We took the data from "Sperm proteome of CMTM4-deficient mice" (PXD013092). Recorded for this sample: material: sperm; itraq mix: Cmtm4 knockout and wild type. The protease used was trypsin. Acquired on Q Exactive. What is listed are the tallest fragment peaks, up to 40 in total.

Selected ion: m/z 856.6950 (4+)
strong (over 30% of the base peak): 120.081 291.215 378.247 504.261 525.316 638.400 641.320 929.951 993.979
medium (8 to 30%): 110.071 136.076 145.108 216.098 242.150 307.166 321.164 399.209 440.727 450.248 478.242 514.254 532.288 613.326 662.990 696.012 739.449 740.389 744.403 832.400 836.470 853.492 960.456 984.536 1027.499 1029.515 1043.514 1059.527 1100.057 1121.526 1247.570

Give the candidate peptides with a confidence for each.
* (+144.10)-LMDHVGTEPSMK(+144.10)EDQVIQLMNTIFSK(+144.10), probability 99%

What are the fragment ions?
{"110.071": "immonium H", "120.081": "immonium F", "145.108": "cleaved tag", "216.098": "int(NT)", "242.150": "int(IQ)", "291.215": "y1", "321.164": "b4(2+)", "378.247": "y2", "399.209": "b6(2+)", "440.727": "b7-18(2+)", "504.261": "b3", "514.254": "b8(2+)", "525.316": "y3", "613.326": "a4", "638.400": "y4", "641.320": "b4", "662.990": "b15(3+)", "696.012": "b16(3+)", "739.449": "y5", "740.389": "b5", "832.400": "int(PSMK(+144.10)ED)", "836.470": "y6-17", "853.492": "y6", "929.951": "b14(2+)", "984.536": "y7", "993.979": "b15(2+)", "1027.499": "b8", "1043.514": "b16(2+)", "1100.057": "b17(2+)"}

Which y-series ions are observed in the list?
y1, y2, y3, y4, y5, y6 and y7.

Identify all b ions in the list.
b3, b4, b5, b6, b8, b14, b15, b16 and b17.